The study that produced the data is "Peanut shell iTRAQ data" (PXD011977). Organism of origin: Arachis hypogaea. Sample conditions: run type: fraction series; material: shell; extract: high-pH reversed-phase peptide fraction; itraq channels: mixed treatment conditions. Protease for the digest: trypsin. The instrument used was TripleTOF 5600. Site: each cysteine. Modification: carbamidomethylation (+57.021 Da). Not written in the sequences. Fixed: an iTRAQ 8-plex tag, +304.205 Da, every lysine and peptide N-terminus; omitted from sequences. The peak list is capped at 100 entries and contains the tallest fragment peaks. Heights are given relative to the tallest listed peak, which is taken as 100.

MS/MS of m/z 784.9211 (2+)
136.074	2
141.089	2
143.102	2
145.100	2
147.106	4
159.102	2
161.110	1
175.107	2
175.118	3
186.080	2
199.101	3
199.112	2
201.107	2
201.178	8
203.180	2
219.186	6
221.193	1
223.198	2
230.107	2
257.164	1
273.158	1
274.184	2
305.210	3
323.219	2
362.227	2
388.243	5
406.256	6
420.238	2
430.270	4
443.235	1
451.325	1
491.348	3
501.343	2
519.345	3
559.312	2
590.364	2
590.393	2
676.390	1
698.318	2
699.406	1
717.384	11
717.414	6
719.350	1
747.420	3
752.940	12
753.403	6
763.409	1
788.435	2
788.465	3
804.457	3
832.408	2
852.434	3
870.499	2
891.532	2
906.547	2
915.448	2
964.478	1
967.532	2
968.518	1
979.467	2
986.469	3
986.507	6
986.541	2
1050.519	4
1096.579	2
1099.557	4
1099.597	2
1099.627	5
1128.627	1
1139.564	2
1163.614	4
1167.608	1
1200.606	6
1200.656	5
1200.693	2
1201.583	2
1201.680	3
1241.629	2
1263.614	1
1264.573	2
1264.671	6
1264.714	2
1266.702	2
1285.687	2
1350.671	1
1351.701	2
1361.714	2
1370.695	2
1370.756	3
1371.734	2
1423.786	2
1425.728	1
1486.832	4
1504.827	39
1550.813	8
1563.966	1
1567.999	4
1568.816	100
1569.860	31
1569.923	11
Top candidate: TIAM(ox)DGTEGVVR (90%)
Mods: oxidation on M4
Precursor neutral mass: 1567.828 Da
Order not shown by the fragments: G6-T7, G9-V10
Labelled peaks: y_1 = 175.12, y_2 = 274.18, y_4 = 430.27, y_5 = 559.31, y_7 = 717.38, y_8 = 832.41, y_9 = 979.47, b_1 = 406.26, b_2 = 519.35, b_3 = 590.39, b_5 = 852.43, b_8 = 1139.56, y_2-NH3 = 257.16, y_9-CH4SO = 915.45, b_2-H2O = 501.34, b_5-CH4SO = 788.44, a_2 = 491.35, prec = 1568.82, cleaved tag = 305.21